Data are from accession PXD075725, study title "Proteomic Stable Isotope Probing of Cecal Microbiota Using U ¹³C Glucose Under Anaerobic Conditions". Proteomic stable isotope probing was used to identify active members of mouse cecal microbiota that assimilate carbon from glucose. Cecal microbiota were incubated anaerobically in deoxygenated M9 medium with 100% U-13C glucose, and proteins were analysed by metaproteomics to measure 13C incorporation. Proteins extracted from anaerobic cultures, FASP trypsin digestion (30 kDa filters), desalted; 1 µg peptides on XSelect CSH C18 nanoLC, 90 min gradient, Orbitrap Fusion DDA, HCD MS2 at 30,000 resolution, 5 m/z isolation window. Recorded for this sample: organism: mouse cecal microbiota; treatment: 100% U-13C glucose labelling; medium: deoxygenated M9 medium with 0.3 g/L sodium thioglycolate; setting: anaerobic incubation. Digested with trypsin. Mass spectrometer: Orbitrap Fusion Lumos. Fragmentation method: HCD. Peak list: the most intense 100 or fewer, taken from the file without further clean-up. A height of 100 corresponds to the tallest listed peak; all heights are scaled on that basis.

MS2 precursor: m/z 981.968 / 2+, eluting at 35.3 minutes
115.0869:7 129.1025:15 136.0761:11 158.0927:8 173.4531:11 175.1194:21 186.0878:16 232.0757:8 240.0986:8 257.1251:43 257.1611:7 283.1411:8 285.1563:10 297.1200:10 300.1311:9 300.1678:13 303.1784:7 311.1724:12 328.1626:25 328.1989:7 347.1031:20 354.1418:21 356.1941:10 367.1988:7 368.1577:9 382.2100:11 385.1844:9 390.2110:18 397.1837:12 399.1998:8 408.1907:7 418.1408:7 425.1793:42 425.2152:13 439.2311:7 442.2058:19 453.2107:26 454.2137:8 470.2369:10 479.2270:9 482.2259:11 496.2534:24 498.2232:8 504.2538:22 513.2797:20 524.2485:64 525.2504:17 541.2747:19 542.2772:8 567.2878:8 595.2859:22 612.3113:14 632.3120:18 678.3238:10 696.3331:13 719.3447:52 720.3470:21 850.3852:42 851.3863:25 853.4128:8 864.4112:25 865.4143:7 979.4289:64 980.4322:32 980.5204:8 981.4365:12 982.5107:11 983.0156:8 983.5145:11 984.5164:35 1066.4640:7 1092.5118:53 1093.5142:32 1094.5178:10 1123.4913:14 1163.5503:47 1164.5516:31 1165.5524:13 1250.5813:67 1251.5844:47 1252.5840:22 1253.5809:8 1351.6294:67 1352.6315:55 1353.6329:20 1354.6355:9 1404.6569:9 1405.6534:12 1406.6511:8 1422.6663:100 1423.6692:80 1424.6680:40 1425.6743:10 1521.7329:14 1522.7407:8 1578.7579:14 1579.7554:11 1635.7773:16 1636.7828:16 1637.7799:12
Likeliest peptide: AANAGGVATSALEM[+15.9949]QQNASR
Confidence: 0.99
Calculated monoisotopic mass: 1961.9225 Da
Backbone bonds with an ion: 12 of 19
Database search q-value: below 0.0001
Observed mass: 1961.921 Da
Stretches of unproven order: A1-N3, M14-S19
Assigned peaks: 175.12: y(1), 850.39: y(7), 979.43: y(8), 1092.51: y(9), 1163.55: y(10), 1250.58: y(11), 1351.63: y(12), 1422.67: y(13), 1521.73: y(14), 1578.76: y(15), 1635.78: y(16), 257.13: b(3), 328.16: b(4), 385.18: b(5), 442.21: b(6), 541.27: b(7), 612.31: b(8), 984.52: b(12), 158.09: y(1)-NH3, 1404.66: y(13)-H2O, 1405.65: y(13)-NH3, 240.10: b(3)-NH3, 368.16: b(5)-NH3, 425.18: b(6)-NH3, 524.25: b(7)-NH3, 595.29: b(8)-NH3, 696.33: b(9)-NH3, 853.41: b(11)-H2O, 115.09: a(2), 300.17: a(4), 513.28: a(7), 186.09: internal AN, 285.16: internal AGGV, 300.13: internal NAGG, 525.25: b(7)-NH3 isotope, 542.28: b(7) isotope, 851.39: y(7) isotope, 980.43: y(8) isotope, 981.44: y(8) 2nd isotope, 1093.51: y(9) isotope, 1094.52: y(9) 2nd isotope, 1164.55: y(10) isotope, 1165.55: y(10) 2nd isotope, 1251.58: y(11) isotope, 1252.58: y(11) 2nd isotope, 1253.58: y(11) 3rd isotope, 1352.63: y(12) isotope, 1353.63: y(12) 2nd isotope, 1354.64: y(12) 3rd isotope, 1406.65: y(13)-NH3 isotope, 1423.67: y(13) isotope, 1424.67: y(13) 2nd isotope, 1425.67: y(13) 3rd isotope, 1522.74: y(14) isotope, 1579.76: y(15) isotope, 1636.78: y(16) isotope, 1637.78: y(16) 2nd isotope